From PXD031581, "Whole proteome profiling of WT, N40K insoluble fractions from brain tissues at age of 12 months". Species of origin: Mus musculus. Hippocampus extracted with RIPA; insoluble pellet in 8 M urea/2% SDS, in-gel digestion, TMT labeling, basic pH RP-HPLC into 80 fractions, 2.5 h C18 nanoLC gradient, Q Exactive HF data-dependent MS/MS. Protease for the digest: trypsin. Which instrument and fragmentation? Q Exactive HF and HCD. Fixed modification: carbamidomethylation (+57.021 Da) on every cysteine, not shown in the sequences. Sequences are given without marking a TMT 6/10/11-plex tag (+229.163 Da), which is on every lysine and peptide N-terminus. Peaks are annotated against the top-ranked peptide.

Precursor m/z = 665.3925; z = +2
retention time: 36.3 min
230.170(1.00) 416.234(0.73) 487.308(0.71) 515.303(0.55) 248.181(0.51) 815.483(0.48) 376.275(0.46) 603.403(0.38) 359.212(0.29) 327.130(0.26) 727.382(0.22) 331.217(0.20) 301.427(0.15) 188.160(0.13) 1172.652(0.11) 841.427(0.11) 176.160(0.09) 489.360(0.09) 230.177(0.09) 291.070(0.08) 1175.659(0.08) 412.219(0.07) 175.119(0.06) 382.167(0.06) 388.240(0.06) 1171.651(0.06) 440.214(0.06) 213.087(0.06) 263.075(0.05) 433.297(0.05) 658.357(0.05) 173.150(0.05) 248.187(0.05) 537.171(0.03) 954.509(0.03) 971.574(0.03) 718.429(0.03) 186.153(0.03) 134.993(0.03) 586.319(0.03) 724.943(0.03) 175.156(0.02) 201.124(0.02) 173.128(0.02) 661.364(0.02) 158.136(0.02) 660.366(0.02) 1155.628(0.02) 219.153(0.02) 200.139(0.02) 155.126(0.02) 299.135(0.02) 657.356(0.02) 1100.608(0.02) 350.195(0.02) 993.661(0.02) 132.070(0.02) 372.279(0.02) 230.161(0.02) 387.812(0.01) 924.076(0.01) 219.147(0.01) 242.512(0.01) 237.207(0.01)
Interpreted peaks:
- 376.275: y1 +K
- 489.360: y2 +I
- 603.403: y3 +N
- 718.429: y4 +D
- 815.483: y5 +P
- 971.574: y7 +GV
- 359.212: b1 +E
- 416.234: b2 +G
- 515.303: b3 +V
- 727.382: b5 +PD
- 841.427: b6 +N
- 954.509: b7 +I
- 331.217: a1
- 388.240: a2
- 487.308: a3
- 213.087: int PD
- 327.130: int PDN
- 440.214: int PDNI
- 230.170: cleaved tag
Top hit: EGVPDNIK
Conf.: 99%
Runners-up: none
Chemical formula: C53[13C]8H102N12[15N]2O18; Theoretical neutral mass: 1328.7706 Da; Share of listed intensity explained: 71%; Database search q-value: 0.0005; Protein match: Dedicator of cytokinesis protein 4 (Dock4, P59764)